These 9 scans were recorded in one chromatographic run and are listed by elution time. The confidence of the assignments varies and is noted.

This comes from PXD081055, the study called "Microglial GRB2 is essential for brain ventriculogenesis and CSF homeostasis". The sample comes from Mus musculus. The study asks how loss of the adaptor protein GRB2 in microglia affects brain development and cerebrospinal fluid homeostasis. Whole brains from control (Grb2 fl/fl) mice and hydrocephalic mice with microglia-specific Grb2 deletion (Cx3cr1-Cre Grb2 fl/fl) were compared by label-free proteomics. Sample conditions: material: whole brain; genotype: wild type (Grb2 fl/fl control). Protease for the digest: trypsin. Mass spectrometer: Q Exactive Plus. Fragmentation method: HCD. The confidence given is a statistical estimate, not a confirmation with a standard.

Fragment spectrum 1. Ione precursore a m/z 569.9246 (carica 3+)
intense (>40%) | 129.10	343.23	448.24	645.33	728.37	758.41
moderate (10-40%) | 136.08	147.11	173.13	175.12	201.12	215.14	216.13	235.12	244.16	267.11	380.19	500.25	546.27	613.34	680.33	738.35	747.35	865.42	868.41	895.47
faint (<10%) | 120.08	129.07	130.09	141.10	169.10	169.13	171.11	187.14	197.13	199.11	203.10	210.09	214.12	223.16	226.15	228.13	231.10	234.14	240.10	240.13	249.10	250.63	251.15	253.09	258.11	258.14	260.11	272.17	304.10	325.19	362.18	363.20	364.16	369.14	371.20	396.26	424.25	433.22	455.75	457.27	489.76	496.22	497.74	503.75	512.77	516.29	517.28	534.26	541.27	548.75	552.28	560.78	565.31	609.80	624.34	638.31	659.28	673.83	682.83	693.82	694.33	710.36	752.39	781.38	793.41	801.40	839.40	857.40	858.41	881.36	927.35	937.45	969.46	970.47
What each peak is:
- y1-H2O, 129.10
- y1-NH3, 130.09
- Imm-Y, 136.08
- y1, 147.11
- y2-H2O, 216.13
- y2, 234.14
- b3, 304.10
- y3, 371.20
- y8++, 497.74
- y9++, 546.27
- y11++, 638.31
- y12-NH3++, 693.82
- y12-NH3++ isotope, 694.33
- y6-H2O, 710.36
- y6, 728.37
- y7-H2O, 839.40
What it could be:
* DGMQPSPHEPPYHSK via the M+1 peak [high, 99%]
Modified residues: none
Monoisotopic mass: 1705.7519 Da
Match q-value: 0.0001
Source protein: SH3-containing GRB2-like protein 3-interacting protein 1 (Sgip1, Q8VD37)
Location: 31-45
Residues the ladder does not order: D1-M3, P5-S6, H8-E9, P10-Y12

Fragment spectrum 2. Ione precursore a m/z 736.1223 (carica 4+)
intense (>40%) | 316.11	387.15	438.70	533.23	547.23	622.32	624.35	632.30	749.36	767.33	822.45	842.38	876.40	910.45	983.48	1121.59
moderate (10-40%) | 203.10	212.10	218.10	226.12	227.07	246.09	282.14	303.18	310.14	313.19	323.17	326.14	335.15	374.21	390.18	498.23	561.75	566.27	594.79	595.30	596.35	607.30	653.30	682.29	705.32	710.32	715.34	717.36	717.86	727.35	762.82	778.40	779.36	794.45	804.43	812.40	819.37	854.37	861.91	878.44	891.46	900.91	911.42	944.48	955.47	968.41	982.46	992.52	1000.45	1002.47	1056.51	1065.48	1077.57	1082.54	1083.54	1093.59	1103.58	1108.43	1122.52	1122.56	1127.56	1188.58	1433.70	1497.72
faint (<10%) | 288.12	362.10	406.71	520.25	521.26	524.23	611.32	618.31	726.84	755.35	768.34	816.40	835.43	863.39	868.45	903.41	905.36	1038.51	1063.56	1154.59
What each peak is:
- int PPD, 310.14
- int PSK, 313.19
- int PPQ, 323.17
- y7++, 390.18
- y8-CH4SO++, 406.71
- y8++, 438.70
- y11++, 594.79
- y11++ isotope, 595.30
- a6, 596.35
- y17+++, 607.30
- int PTTPPQ, 622.32
- b6, 624.35
- int PPQPPD, 632.30
- y6, 682.29
- y14-CH4SO++, 717.36
- y14++, 749.36
- y7, 779.36
- a8, 794.45
- b8-H2O, 804.43
- y8-CH4SO, 812.40
- b8, 822.45
- y16++, 861.91
- b17-NH3++, 868.45
- y8, 876.40
- y17-CH4SO++, 878.44
- y17++, 910.45
- y19-H2O++, 1002.47
- b11-H2O, 1103.58
- b11, 1121.59
- y11, 1188.58
- y14, 1497.72
What it could be:
* RPTTPAPTPTTPPQPPDPSKPPPGPM(+15.99)QH via the M+1 peak [fairly high, 90%]
Modified residues: oxidation on M26
Monoisotopic mass: 2939.4600 Da
Residues the ladder does not order: R1-A6, P7-T8, P9-T11, P13-Q14, P15-D17, P18-K20, P23-H28

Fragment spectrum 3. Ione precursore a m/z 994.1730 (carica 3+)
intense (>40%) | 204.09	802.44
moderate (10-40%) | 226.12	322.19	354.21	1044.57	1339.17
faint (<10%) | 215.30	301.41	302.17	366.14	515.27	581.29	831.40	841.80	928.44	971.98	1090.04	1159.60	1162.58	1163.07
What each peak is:
- int PQ, 226.12
- b3, 302.17
- int PQK, 354.21
- y8, 802.44
- y19-NH3++, 928.44
- y10, 1044.57
- y11, 1159.60
- y23++, 1162.58
- y26++, 1339.17
What it could be:
* SITPQKPEPKPETGSGNADEIPSSVVASR via the M+2 peak [low, 60%]

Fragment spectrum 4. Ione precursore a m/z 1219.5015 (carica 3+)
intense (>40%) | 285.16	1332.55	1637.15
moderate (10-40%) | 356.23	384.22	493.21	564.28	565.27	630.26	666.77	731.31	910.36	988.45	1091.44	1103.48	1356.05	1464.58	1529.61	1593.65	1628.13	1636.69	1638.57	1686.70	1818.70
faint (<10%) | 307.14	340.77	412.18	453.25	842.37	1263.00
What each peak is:
- b3, 285.16
- y2, 307.14
- a4, 356.23
- b4, 384.22
- b5-H2O, 453.25
- y4, 493.21
- y5, 630.26
- y12++, 666.77
- y6, 731.31
- y8, 988.45
- y9, 1103.48
- y12, 1332.55
- y26++, 1464.58
- y29-H2O++, 1628.13
- y29++, 1637.15
- y17, 1818.70
What it could be:
* AVNVSEESEWTEN(+0.98)SFQGGQEDGGDDKETHGEC(+57.02)K [low, 40%]
* AVNVSEESEWTENSFQ(+0.98)GGQEDGGDDKETHGEC(+57.02)K [very low, 15%]
* AVNVSEESEWTENSFQGGQ(+0.98)EDGGDDKETHGEC(+57.02)K [very low, 10%]
* AVNVSEESEWTENSFQGGQEDGGDDKETHGEC(+57.02)K via the M+1 peak [very low, 5%]

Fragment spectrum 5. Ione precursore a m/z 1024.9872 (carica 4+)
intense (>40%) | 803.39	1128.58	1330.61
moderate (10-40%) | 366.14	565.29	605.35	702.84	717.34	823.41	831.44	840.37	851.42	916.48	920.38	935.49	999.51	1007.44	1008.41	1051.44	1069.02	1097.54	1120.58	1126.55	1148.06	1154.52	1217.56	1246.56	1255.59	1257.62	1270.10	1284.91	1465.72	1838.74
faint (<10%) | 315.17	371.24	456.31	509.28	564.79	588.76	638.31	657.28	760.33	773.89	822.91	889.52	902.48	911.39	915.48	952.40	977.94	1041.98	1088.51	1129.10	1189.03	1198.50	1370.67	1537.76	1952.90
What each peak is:
- int PGMLEE, 657.28
- y7, 803.39
- b18++, 851.42
- y8, 916.48
- y10, 1088.51
- y21++, 1154.52
- y22-H2O++, 1189.03
- y11, 1217.56
- y23++, 1246.56
- y25++, 1330.61
What it could be:
* ASSPATAPVHLTSSEPAPSPEIEEGHEAVEGDLPGMLEEK via the M+1 peak [low, 60%]

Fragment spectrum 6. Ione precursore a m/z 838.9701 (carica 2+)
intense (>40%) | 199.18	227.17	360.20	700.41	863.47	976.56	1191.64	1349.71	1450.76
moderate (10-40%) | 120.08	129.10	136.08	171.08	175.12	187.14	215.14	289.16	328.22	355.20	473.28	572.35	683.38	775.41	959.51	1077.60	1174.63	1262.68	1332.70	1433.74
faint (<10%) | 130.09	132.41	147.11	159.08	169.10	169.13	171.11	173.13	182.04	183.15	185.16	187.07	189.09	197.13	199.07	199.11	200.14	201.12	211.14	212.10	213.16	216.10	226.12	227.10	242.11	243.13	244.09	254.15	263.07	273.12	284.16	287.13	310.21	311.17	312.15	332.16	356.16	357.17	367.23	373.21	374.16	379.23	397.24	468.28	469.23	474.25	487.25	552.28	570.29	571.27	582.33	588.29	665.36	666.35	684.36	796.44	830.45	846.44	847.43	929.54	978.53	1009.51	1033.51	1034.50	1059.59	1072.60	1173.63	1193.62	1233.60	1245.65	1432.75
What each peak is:
- Imm-Y, 136.08
- int SA, 159.08
- int TS-H2O, 171.08
- y1, 175.12
- int VI-CO, 185.16
- int LT-CO, 187.14
- int TS, 189.09
- int LT-H2O, 197.13
- a2, 199.18
- int VI, 213.16
- int LT, 215.14
- int NT, 216.10
- b2, 227.17
- int SAN, 273.12
- int ANT, 287.13
- y2, 289.16
- b3-H2O, 310.21
- b3, 328.22
- y3, 360.20
- int LTSA, 373.21
- int TSAN, 374.16
- b4-H2O, 397.24
- b5-H2O, 468.28
- y4, 473.28
- y5, 572.35
- b6-H2O, 582.33
- y12-H2O++, 666.35
- b7-H2O, 683.38
- b7-NH3, 684.36
- y6, 700.41
- precursor-NH3++, 830.45
- y7-NH3, 846.44
- y7, 863.47
- b9-H2O, 959.51
- y8, 976.56
- y9-H2O, 1059.59
- y9, 1077.60
- y10-H2O, 1173.63
- y10-NH3, 1174.63
- y10, 1191.64
- y11-NH3, 1245.65
- y11, 1262.68
- y12, 1349.71
- y13-H2O, 1432.75
- y13-NH3, 1433.74
- y13, 1450.76
What it could be:
* ILTSANTLYQVIANR [high, 99%]
Modified residues: none
Monoisotopic mass: 1675.9257 Da
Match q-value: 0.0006
Source protein: Neuronal cell adhesion molecule (Nrcam, Q810U4)
Location: 450-464
Residues the ladder does not order: none

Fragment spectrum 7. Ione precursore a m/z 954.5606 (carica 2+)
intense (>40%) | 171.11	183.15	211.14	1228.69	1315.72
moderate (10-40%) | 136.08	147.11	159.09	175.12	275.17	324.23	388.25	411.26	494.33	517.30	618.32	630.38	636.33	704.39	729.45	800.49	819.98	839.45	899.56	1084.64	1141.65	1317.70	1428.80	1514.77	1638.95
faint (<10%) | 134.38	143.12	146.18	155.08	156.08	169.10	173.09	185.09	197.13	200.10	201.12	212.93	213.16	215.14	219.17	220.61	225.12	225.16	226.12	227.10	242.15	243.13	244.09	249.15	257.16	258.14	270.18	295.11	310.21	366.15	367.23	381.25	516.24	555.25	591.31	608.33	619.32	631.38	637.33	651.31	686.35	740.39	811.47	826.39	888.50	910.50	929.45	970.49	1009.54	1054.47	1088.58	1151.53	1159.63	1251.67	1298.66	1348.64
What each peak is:
- a2, 143.12
- y1, 147.11
- b2, 171.11
- int PL-CO, 183.15
- int VP, 197.13
- int LS, 201.12
- int PL, 211.14
- int VL, 213.16
- int LE-CO, 215.14
- int LE-H2O, 225.12
- int LQ, 242.15
- int LE, 243.13
- y2-H2O, 257.16
- y2-NH3, 258.14
- b3, 270.18
- y2, 275.17
- int VPL, 310.21
- int PLL, 324.23
- b4, 367.23
- int AVPL, 381.25
- y3, 388.25
- int PLLS, 411.26
- y4, 517.30
- y5, 630.38
- y6, 729.45
- y7, 800.49
- y16-NH3++, 811.47
- y16++, 819.98
- y8, 899.56
- y10, 1084.64
- y11, 1141.65
- y12, 1228.69
- y13, 1315.72
- y14, 1428.80
- y16, 1638.95
What it could be:
* VAVPLLSSGGQVAVLELQK [high, 99%]
Modified residues: none
Monoisotopic mass: 1907.1092 Da
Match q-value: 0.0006
Source protein: Coronin-7 (Coro7, Q9D2V7)
Location: 508-526
Residues the ladder does not order: V1-A2, G10-Q11

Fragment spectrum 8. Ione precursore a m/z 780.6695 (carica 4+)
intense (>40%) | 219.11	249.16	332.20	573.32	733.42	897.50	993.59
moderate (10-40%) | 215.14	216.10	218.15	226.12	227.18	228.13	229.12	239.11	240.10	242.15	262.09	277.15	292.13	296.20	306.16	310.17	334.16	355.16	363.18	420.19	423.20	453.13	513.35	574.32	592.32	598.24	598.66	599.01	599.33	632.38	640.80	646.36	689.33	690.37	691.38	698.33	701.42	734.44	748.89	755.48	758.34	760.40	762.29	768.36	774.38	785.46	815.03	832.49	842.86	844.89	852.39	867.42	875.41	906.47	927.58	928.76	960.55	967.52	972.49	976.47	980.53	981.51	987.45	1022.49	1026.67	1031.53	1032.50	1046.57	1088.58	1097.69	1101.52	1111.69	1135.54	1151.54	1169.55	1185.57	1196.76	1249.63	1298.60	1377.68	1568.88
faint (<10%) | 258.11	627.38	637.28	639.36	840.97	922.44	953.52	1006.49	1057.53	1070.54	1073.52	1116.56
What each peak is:
- b2, 219.11
- b3, 332.20
- int PQE, 355.16
- y3, 363.18
- int QYQ, 420.19
- y5, 573.32
- b5, 592.32
- int PQENE, 598.24
- y16+++, 598.66
- b6-CH4SO, 627.38
- b6, 691.38
- y6, 701.42
- b7-H2O, 760.40
- y16++, 897.50
- b8, 906.47
- y8, 927.58
- y25+++, 967.52
- y9, 1026.67
- y10, 1097.69
- y11, 1196.76
- y14, 1568.88
What it could be:
* AFLLM(+15.99)VSQYQQPQENEVAVLLKPISEK via the M+1 peak [high, 98%]
Modified residues: oxidation on M5
Monoisotopic mass: 3117.6420 Da
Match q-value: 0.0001
Source protein: Adenylyl cyclase-associated protein 2 (Cap2, Q9CYT6)
Location: 87-113
Residues the ladder does not order: A1-F2, L4-M5, S7-Q8, Y9-Q11, P12-Q13, E14-E16, P23-I24, S25-K27

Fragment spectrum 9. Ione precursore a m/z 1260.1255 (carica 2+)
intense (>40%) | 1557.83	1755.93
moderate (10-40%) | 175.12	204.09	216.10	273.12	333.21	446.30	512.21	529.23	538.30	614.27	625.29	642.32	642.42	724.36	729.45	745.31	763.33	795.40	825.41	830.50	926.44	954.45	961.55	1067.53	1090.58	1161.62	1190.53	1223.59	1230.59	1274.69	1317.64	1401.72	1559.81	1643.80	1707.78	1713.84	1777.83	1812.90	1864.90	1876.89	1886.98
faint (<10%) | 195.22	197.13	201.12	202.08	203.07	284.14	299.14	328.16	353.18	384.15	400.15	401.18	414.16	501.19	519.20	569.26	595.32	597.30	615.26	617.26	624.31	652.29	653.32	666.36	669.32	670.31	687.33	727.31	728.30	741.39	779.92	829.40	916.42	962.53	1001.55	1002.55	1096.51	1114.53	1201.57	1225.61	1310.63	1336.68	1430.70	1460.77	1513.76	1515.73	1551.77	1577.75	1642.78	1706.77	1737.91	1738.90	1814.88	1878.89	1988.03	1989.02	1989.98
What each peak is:
- y1, 175.12
- b2, 202.08
- b3, 273.12
- b4-NH3, 384.15
- b4, 401.18
- b5-NH3, 512.21
- b5, 529.23
- y4, 538.30
- b6-H2O, 624.31
- b6-NH3, 625.29
- b6, 642.32
- y5, 653.32
- y6, 724.36
- b7, 741.39
- b8-NH3, 795.40
- y7, 825.41
- y8, 954.45
- y9, 1067.53
- y19-H2O++, 1114.53
- b11, 1201.57
- y10, 1230.59
- y11, 1317.64
- y12, 1430.70
- y13-CH4SO, 1513.76
- y13, 1577.75
- y14, 1706.77
- y14 isotope, 1707.78
- y15-CH4SO, 1713.84
- y15, 1777.83
- y16-CH4SO, 1812.90
- y16, 1876.89
- y17, 1989.98
What it could be:
* SNAQQIVAEM(+15.99)LSYLETADYSIR via the M+1 peak [fairly high, 90%]
Modified residues: oxidation on M10
Monoisotopic mass: 2517.2057 Da
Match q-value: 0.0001
Source protein: AP-2 complex subunit alpha-2 (Ap2a2, P17427)
Location: 399-420
Residues the ladder does not order: S1-N2, Y19-I21